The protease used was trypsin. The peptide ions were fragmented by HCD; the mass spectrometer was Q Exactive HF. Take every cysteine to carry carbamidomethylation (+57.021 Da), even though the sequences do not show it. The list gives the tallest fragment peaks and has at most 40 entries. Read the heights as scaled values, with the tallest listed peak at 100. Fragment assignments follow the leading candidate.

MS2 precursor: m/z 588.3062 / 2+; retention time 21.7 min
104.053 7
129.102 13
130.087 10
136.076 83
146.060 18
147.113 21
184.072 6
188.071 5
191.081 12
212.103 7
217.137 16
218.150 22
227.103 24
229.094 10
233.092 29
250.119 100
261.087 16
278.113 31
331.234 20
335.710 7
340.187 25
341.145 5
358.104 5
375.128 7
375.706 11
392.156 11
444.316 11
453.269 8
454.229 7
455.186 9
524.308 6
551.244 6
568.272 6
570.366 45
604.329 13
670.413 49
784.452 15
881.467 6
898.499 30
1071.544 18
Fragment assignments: 147.11 is y1 | 218.15 is y2 | 331.23 is y3 | 444.32 is y4 | 670.41 is y6 | 335.71 is y6 2+ | 784.45 is y7 | 898.50 is y8 | 278.11 is b2 | 392.16 is b3 | 129.10 is y1-H2O | 130.09 is y1-NH3 | 881.47 is y8-NH3 | 261.09 is b2-NH3 | 375.13 is b3-NH3 | 250.12 is a2 | 212.10 is NP internal | 227.10 is PE internal | 229.09 is NN internal | 340.19 is PEI internal | 341.15 is NPE internal | 453.27 is PEII internal | 454.23 is NPEI internal | 455.19 is NNPE internal | 524.31 is PEIIA internal | 136.08 is imm. Y
Match: NYNNPEIIAK
Confidence in the match: confident, 99%
Other possibilities: nothing close
Molecular formula: C52H82N14O17 | Calculated monoisotopic mass: 1174.5982 Da | Bonds covered: 7 of 9 | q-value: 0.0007 | Precursor neutral mass: 1174.598 Da | Stretches of unproven order: N1-Y2, P5-E6